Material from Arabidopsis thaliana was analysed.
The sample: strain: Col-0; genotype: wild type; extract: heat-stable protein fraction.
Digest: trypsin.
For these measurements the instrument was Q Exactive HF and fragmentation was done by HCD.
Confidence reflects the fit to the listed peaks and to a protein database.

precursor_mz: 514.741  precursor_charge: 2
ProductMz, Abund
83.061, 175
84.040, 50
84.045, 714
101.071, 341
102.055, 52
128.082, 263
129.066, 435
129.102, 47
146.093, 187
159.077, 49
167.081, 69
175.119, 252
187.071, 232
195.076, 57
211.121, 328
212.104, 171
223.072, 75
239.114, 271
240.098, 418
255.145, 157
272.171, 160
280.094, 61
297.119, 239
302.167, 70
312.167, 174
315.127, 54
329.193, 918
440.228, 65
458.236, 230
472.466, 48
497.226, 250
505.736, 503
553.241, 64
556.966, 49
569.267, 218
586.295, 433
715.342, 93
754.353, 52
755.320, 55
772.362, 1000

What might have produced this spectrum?
QQGEQEGPR [confident]

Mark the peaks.
y1 175.119, y2 272.171, y3 329.193, y4 458.236, y5 586.295, y6 715.342, y7 772.362, y2-NH3 255.145, y3-NH3 312.167, y4-H2O 440.228, y5-NH3 569.267, y7-H2O 754.353, b2-H2O 239.114, b2-NH3 240.098, b3-NH3 297.119, b5-H2O 553.241, a1 101.071, precursor-H2O++ 505.736, int GE-CO 159.077, int GE 187.071, int QGE 315.127, imm(E-H2O) 84.045, imm(E) 102.055

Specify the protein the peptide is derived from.
Vicilin-like seed storage protein At3g22640 (PAP85, Q9LUJ7), residues 36 to 44; it is shared, with other genes numbering 2.